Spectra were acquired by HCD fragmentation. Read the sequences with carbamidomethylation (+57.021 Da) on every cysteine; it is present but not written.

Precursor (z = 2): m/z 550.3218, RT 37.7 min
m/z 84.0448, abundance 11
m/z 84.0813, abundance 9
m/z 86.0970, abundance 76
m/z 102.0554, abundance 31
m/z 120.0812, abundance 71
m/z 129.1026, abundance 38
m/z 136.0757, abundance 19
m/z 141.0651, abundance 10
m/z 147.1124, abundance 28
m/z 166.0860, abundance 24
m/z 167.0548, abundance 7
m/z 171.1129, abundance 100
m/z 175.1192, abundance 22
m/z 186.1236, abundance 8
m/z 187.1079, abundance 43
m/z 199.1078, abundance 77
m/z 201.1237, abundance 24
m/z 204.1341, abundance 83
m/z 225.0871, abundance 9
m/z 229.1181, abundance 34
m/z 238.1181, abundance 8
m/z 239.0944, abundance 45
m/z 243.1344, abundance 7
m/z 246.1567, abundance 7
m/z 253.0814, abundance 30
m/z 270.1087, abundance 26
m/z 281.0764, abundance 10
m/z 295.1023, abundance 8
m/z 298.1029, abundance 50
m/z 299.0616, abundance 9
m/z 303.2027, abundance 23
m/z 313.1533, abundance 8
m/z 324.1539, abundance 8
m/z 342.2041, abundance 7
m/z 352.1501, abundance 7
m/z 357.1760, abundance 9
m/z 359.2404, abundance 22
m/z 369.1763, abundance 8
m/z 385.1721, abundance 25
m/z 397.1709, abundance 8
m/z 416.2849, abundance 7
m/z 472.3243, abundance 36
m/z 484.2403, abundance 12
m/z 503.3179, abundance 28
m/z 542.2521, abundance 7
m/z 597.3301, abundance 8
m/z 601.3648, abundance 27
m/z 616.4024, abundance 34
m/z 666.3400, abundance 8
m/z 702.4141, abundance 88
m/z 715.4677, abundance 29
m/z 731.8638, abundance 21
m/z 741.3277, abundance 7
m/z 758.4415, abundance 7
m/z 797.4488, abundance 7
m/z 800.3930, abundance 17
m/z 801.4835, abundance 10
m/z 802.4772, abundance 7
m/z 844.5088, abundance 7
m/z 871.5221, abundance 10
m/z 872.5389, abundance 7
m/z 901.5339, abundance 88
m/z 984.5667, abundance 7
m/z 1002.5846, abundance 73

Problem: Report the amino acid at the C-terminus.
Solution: It is lysine (K).

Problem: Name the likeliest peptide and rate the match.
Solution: PTGEVLSLVGK (confidence 99%)

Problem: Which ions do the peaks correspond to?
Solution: 171.1129 (a2), 901.5339 (y9), 204.1341 (y2), 199.1078 (b2), 86.0970 (immonium L/I), 1002.5846 (y10), 187.1079 (y2-NH3), 129.1026 (y1-H2O), 616.4024 (y6), 229.1181 (int. EV), 102.0554 (immonium E), 715.4677 (y7), 147.1124 (y1), 503.3179 (y5), 385.1721 (b4), 201.1237 (int. LS), 303.2027 (y3), 484.2403 (b5), 84.0448 (immonium E-H2O), 84.0813 (immonium K-NH3), 357.1760 (a4), 186.1236 (y2-H2O), 666.3400 (b7-H2O), 238.1181 (b3-H2O), 597.3301 (b6), 342.2041 (int. EVL), 416.2849 (y4), 844.5088 (y8), 797.4488 (b8), 984.5667 (y10-H2O)

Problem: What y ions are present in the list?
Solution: y1, y2, y3, y4, y5, y6, y7, y8, y9 and y10.

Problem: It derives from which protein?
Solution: U5 small nuclear ribonucleoprotein 200 kDa helicase (SNRNP200, O75643), residues 36 to 46.

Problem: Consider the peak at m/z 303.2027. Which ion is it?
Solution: Assignment for m/z 303.2027: y3, i.e. the last 3 residues (VGK), charge 1+.